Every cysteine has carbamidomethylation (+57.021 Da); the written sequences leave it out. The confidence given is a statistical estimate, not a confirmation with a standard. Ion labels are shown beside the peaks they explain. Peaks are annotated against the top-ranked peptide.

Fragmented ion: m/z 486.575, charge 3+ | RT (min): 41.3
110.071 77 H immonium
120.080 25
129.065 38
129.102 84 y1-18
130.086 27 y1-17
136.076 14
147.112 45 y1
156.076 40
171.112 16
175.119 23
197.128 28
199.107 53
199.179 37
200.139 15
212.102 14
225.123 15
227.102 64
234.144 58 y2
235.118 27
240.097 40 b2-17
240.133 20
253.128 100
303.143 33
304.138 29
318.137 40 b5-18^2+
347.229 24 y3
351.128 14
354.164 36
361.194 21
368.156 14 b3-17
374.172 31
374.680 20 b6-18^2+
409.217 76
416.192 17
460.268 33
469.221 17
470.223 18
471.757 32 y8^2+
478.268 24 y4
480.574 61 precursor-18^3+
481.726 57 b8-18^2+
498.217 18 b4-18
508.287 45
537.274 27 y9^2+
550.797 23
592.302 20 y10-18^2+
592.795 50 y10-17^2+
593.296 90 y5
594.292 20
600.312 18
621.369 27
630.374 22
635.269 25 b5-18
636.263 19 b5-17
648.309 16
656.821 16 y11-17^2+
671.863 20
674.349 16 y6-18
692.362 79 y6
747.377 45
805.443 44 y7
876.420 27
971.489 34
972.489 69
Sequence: QQQMHIVDMLSK (confidence 0.99)
Modified residues: none
Molecular formula: C61H104N18O19S2
Intensity explained: 45%
Bond coverage: 9 of 11
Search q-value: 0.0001
From protein: Afadin (AFDN, P55196)
Residues: 1527-1538
Protein's organism: Homo sapiens
Measured neutral mass: 1456.703 Da

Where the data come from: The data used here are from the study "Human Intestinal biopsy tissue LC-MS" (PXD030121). Sample species: Homo sapiens. Proteomic analysis of colon biopsy tissue from ulcerative colitis patients, comparing responders and non-responders to infliximab, and severe versus mild disease without infliximab history. The aim is to identify candidate drug targets and predictors of non-response to infliximab. The sample: material: colon biopsy tissue; clinical group: severe ulcerative colitis; treatment: none (no infliximab history). Digestion of the proteins employed trypsin. Instrument: Orbitrap Exploris 480, HCD.